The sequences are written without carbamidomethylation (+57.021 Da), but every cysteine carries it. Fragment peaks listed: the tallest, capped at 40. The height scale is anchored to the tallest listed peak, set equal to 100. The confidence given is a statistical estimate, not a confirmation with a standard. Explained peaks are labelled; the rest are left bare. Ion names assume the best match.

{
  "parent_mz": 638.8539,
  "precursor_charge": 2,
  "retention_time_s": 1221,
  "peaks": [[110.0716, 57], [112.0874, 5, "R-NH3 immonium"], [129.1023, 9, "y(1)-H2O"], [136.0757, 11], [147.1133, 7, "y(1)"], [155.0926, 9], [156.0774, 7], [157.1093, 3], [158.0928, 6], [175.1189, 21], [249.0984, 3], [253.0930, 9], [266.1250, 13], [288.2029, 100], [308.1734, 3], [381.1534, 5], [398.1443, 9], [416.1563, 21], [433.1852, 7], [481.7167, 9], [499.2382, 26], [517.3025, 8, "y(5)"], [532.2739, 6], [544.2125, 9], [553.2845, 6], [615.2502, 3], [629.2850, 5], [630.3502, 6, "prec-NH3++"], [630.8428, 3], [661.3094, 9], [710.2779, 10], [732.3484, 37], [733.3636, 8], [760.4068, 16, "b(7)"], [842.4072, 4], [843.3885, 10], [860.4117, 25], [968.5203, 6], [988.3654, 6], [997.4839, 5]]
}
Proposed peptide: RPSPPPQPSSVK 60%; anything else 40%
Likely interfering peptide: YDHQAEEDLR [z=2] - y(1) 175.12, y(2) 288.20, b(3) 416.16, y(4) 532.27, b(4) 544.21, b(5) 615.25, y(6) 732.35, y(7) 860.41, b(8) 988.37

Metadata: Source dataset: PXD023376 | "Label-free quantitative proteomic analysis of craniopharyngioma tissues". Sample organism: Homo sapiens. Sample conditions: material: tumor tissue; clinical group: adamantinomatous craniopharyngioma. The proteins had been digested by trypsin. Measured on Q Exactive Plus (HCD).